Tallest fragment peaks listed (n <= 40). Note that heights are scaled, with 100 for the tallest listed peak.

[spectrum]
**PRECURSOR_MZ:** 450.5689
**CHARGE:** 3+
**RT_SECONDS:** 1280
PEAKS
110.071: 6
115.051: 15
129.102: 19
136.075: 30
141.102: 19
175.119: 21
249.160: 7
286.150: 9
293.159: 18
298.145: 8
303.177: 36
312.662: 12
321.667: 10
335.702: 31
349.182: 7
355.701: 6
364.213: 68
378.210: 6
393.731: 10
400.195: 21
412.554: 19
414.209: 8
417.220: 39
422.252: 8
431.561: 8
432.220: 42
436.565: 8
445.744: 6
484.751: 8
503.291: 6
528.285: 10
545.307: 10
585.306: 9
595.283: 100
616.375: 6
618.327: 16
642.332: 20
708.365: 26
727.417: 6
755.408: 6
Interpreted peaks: immonium Y = 136.08; y1 = 175.12; y2-NH3 = 286.15; y4²⁺ = 298.15; y2 = 303.18; b4-H2O²⁺ = 312.66; b4²⁺ = 321.67; b5²⁺ = 378.21; b3 = 400.20; y3-H2O = 414.21; y3 = 432.22; y4 = 595.28; b4 = 642.33; y5 = 708.37; a5 = 727.42; b5 = 755.41
Peptide call: RNEK[+114.0429]IYEQR (prob. 0.99)
PTMs: a diglycine remnant of ubiquitin on K4; Chemical formula: C56H92N20O19; Mass error: +0.1 ppm; Explained intensity: 50%; Bond coverage: 6 of 8; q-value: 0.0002; Organism: Mus musculus; Observed mass: 1348.685 Da

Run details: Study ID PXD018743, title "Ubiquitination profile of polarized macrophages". Sample species: Mus musculus. Recorded for this sample: material: macrophages; treatment: interleukin-4; extract: K-ε-GG ubiquitin remnant peptide enrichment. Peptides were produced with trypsin as the protease. The instrument in this experiment was Q Exactive; ions were fragmented by HCD.